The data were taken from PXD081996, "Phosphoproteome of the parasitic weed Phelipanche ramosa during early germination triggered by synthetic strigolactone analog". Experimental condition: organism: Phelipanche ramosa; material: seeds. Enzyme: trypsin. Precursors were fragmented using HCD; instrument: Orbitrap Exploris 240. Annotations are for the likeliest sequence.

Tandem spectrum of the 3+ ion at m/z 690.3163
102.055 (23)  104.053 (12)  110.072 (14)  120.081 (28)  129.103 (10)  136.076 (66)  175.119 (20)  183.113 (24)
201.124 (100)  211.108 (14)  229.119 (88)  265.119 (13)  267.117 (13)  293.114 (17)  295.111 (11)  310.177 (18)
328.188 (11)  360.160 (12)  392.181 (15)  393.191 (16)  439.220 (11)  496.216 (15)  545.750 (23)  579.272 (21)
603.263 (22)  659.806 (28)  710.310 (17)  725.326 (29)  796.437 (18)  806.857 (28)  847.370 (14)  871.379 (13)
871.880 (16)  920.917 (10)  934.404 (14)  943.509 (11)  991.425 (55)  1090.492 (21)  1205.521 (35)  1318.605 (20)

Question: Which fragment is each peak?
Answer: 201.124 a2, 229.119 b2, 136.076 imm Y, 991.425 y8, 1205.521 y10, 725.326 y12++, 659.806 y11++, 806.857 y13++, 545.750 y9++, 102.055 a1, 603.263 y10++, 1090.492 y9, 579.272 y4, 1318.605 y11, 175.119 y1, 310.177 b3-H2O, 293.114 internal EY, 710.310 y5, 871.880 y14++ iso1, 393.191 y3, 392.181 internal VEY, 496.216 y8++, 110.072 imm H, 211.108 b2-H2O, 847.370 y6, 934.404 y7, 267.117 internal YM-CO, 871.379 y14++, 265.119 internal EY-CO, 104.053 imm M, 360.160 internal MLD, 295.111 internal YM, 439.220 b4-H2O, 328.188 b3, 920.917 y15++

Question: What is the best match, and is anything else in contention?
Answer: EVVEYMLDVGSHMWSMR, probability 0.99

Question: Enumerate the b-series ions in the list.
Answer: b2 and b3.

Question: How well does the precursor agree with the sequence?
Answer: The m/z calculates to 690.3145, so the error is +2.6 ppm.